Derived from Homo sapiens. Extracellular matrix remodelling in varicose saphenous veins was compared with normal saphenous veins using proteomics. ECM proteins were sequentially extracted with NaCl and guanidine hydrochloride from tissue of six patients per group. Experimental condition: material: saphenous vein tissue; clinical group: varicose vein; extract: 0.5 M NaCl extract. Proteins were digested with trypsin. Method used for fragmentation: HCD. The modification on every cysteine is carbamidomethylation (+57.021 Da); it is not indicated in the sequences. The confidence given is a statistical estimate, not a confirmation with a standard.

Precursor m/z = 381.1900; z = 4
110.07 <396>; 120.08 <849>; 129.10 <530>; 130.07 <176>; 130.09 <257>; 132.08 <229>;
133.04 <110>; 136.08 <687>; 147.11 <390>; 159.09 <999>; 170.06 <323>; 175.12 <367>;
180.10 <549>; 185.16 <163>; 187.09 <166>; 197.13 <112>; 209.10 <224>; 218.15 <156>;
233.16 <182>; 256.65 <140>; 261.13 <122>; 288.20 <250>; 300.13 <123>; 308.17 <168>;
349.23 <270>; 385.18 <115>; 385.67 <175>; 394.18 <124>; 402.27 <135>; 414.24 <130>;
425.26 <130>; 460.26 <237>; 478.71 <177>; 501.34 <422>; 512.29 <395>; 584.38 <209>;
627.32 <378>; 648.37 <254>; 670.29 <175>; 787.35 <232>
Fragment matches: {"175.12": "y1 +R", "288.20": "y2 +L", "425.26": "y3 +H", "512.29": "y4 +S", "256.65": "y4^2", "627.32": "y5 +N[Deamidated]", "787.35": "y6 +C", "394.18": "y6^2", "385.67": "y6-NH3^2", "478.71": "y7-NH3^2", "460.26": "b4-H2O", "110.07": "imm(H)", "120.08": "imm(F)", "133.04": "imm(C(cam))", "159.09": "imm(W)"}
Candidate: KTFTAWCN[Deamidated]SHLR (90%)
Modified residues: deamidation on N8; Formula: C67H100N20O19S; Calculated monoisotopic mass: 1520.7194 Da; Precursor mass error: +7.5 ppm; Backbone bonds with an ion: 6 of 11